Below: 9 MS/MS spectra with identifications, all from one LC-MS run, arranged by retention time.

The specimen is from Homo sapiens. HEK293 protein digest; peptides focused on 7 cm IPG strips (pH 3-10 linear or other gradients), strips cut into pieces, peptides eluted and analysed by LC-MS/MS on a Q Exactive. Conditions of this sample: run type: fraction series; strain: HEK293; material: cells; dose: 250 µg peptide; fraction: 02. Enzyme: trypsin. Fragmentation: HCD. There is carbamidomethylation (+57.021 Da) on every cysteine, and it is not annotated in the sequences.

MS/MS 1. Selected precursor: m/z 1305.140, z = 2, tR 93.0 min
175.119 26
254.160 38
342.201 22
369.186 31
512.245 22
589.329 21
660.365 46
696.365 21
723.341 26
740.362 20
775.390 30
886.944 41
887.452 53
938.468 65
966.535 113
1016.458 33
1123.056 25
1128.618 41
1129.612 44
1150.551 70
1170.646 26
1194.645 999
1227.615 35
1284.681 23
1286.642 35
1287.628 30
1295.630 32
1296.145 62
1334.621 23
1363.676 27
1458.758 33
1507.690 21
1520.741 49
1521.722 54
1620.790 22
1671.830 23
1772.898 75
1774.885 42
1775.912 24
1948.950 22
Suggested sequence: RPDVVENQPDAASQLNVDASGNLAK as its M+1 isotope (prob. 0.85); or RPDVVENQPDAASQLN(deam)VDASGNLAK (prob. 0.05)
Annotated peaks (first sequence):
b10 1150.551
b8 938.468
precursor-NH3^2 1296.145
y7 660.365
b2 254.160
y15 1458.758
precursor-H2O^2 1295.630
b3 369.186
y8 775.390
b15 1620.790
b18 1948.950
b6 696.365
y6 589.329

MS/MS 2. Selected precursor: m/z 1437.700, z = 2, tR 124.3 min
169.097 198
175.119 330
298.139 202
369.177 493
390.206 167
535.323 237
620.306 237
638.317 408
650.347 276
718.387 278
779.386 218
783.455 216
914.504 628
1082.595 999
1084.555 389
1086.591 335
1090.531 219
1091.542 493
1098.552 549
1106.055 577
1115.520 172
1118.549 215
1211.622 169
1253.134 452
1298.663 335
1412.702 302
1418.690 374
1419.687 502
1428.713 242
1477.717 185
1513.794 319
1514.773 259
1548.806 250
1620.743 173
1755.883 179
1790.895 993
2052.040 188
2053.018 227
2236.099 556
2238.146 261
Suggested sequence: PAEAPTAPSPAQTLENSEPAPVSQLQSR as its M+1 isotope (prob. 0.90)
Annotated peaks:
y10 1082.595
y8 914.504
y21 2236.099
b4 369.177
y24^2 1253.134
b7 638.317
y12 1298.663
y1 175.119
y13 1412.702
y6 718.387
precursor-NH3^2 1428.713
b7-H2O 620.306
b12 1118.549
b3 298.139
b2 169.097
y19 2052.040
y16 1755.883
y11 1211.622
y3 390.206

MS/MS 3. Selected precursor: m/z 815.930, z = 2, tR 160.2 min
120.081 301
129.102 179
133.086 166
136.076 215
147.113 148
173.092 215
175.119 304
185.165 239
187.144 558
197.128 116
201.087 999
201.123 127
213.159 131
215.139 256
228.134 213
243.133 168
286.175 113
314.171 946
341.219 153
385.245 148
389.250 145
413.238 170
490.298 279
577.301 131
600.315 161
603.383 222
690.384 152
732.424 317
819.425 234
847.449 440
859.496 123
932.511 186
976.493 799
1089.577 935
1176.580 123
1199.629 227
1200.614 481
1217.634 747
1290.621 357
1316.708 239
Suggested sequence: AELVQLEDEITTLR as its M+1 isotope (prob. 0.90)
Annotated peaks:
b2 201.087
b3 314.171
y9 1089.577
y8 976.493
y10 1217.634
int IT-CO 187.144
y10-NH3 1200.614
y7 847.449
y6 732.424
y1 175.119
y4 490.298
int IT 215.139
y11 1316.708
int LV-CO 185.165
y10-H2O 1199.629
y5 603.383
a2 173.092
int VQ 228.134
b4 413.238
int EL 243.133
y10-H2O^2 600.315
int LVQ 341.219
a4 385.245
y3 389.250
int LV 213.159
int IT-H2O 197.128
a3 286.175

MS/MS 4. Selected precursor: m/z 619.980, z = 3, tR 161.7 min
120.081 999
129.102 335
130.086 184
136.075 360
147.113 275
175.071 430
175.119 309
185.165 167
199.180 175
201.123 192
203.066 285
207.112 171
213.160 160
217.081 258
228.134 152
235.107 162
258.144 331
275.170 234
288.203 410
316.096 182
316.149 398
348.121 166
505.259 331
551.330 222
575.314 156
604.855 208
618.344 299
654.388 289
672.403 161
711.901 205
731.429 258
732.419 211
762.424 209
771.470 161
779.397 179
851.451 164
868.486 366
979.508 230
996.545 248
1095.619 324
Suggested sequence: DSMTDVIVQHLITEQK as its M+1 isotope (prob. 0.90)
Annotated peaks:
a2 175.071
int TDV 316.149
y7 868.486
y1-H2O 129.102
y4 505.259
y2-NH3 258.144
y9 1095.619
y5 618.344
y11^2 654.388
b2 203.066
y1 147.113
int TD 217.081
y6 731.429
y8 996.545
y2 275.170
y13^2 762.424
y10^2 604.855
y12^2 711.901
y1-NH3 130.086
b3-H2O 316.096
int VI-CO 185.165
int MTD 348.121
int VI 213.160
int VQ 228.134

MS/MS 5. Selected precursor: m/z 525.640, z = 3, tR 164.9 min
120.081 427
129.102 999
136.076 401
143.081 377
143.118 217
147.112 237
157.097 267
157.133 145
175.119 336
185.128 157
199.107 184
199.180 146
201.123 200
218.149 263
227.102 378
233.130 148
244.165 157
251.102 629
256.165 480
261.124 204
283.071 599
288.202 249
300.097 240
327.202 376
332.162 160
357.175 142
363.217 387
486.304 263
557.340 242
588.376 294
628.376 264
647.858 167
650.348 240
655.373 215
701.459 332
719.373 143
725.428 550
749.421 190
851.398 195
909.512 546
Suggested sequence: (carb)-VLALPEPSPAAPTLR (prob. 0.90)
Annotated peaks:
y7 725.428
y9 909.512
b2 256.165
y7^2 363.217
b1 143.081
b3 327.202
y1 175.119
y6 628.376
y4 486.304
y2 288.202
y5 557.340

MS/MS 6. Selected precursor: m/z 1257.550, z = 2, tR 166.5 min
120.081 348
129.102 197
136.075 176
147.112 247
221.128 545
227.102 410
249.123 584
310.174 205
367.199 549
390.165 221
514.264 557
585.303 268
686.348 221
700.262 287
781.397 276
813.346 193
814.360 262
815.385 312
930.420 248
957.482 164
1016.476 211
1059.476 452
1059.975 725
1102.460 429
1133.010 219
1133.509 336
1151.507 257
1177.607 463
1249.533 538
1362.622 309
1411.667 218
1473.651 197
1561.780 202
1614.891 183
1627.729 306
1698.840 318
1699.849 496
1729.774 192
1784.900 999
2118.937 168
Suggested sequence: TFFPEYTHQLFGDDETAFGYK as its M+1 isotope (prob. 0.90)
Annotated peaks:
y18^2 iso1 1059.975
b2 249.123
y4 514.264
y3 367.199
a2 221.128
y11 1249.533
y18^2 1059.476
y10 1102.460
int PE 227.102
Imm-F 120.081
b9-H2O 1133.509
y7 815.385
y12 1362.622
y14 1627.729
y5 585.303
y14^2 814.360
b9 1151.507
y8 930.420
y1 147.112
int PEY 390.165
y6 686.348
y19^2 1133.010
b11 1411.667
y2 310.174
y1-H2O 129.102
y13-NH3 1473.651
Imm-Y 136.075

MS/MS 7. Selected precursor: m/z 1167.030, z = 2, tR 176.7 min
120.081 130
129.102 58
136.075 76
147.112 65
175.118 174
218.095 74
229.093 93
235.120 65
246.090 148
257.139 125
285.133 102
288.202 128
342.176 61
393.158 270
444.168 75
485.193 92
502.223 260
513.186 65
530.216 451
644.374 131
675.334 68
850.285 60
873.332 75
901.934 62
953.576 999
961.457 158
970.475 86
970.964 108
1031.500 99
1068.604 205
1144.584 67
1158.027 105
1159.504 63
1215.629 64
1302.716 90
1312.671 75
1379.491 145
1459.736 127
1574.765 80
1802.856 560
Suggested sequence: NMFHPMDFEDDPLVLNEIR as its M+1 isotope (prob. 0.90)
Annotated peaks:
y8 953.576
y15 1802.856
b4 530.216
b3 393.158
a4 502.223
y9 1068.604
y1 175.118
y16-H2O^2 961.457
b2 246.090
b11 1379.491
y5 644.374
Imm-F 120.081
y2 288.202
y12 1459.736
int FH-CO 257.139
precursor-NH3^2 1158.027
int FH 285.133
y13 1574.765
b7 873.332
y11 1312.671
a2 218.095
int HP 235.120
b4-NH3 513.186
y15^2 901.934

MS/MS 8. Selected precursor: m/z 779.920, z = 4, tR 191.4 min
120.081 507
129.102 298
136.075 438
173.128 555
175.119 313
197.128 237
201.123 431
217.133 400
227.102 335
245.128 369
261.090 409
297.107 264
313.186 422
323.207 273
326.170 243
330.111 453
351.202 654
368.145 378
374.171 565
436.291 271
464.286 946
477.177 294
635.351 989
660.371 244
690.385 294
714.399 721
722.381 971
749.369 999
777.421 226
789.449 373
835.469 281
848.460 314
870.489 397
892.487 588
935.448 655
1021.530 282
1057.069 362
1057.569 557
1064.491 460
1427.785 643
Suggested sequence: (carb)-ATPGPVIPEVPFEPSKPPVIEGLSPTVYR (prob. 0.90)
Annotated peaks:
y5 635.351
y6 722.381
int PGPVI 464.286
y13^2 714.399
int PGPV 351.202
y13 1427.785
y8 892.487
int PFE 374.171
y19^2 iso1 1057.569
Imm-F 120.081
Imm-Y 136.075
int PSK 313.186
y16^2 870.489
y19^2 1057.069
y1 175.119
y9 1021.530
y7 835.469
int KPP 323.207
int PEV 326.170

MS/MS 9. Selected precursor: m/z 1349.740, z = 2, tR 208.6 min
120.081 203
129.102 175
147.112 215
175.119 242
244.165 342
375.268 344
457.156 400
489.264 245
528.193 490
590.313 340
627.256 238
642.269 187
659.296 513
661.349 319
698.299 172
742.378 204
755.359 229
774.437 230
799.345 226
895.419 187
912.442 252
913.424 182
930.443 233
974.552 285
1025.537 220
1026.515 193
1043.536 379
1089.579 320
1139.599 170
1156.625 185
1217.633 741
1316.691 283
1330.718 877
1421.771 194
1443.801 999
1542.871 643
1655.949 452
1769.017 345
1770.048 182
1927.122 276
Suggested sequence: SDQTNILSALLVLLQDSLLATASSPK (prob. 0.99)
Annotated peaks:
y14 1443.801
y13 1330.718
y12 1217.633
y15 1542.871
b6 659.296
y16 1655.949
b10 1043.536
y17 1769.017
y2 244.165
y6 590.313
y11 1089.579
y7 661.349
y10 974.552
y19 1927.122
b9-H2O 912.442
y5 489.264
b9 930.443
y8 774.437
b7-NH3 755.359
b10-H2O 1025.537
y1 147.112
b10-NH3 1026.515
b6-NH3 642.269
b11 1156.625
b9-NH3 913.424
y1-H2O 129.102
b11-NH3 1139.599